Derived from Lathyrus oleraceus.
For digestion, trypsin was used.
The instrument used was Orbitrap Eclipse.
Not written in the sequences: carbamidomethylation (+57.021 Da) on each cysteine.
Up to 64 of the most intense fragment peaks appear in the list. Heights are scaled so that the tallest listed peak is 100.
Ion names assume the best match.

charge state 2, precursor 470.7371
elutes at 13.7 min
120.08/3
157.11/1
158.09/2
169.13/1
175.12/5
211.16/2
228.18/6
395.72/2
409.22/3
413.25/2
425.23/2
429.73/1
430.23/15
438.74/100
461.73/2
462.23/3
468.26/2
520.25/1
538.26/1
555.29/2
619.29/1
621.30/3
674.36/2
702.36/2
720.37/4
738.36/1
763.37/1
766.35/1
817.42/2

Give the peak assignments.
175.12 y(1)+ +R
409.22 y(3)+ +SF
538.26 y(4)+ +E
619.29 b(5)+
766.35 b(6)+ +F
157.11 y(1)-H2O+
158.09 y(1)-NH3+
520.25 y(4)-H2O+
621.30 y(5)-CH4SO+
720.37 y(6)-CH4SO+
468.26 b(4)-CH4SO+
555.29 b(5)-CH4SO+
702.36 b(6)-CH4SO+
228.18 a(2)+
738.36 a(6)+
438.74 prec-CH4SO++
461.73 prec-H2O++
462.23 prec-NH3++
120.08 Imm-F

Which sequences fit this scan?
RVM[Oxidation]ESFR, 99%

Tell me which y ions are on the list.
y1, y3 and y4.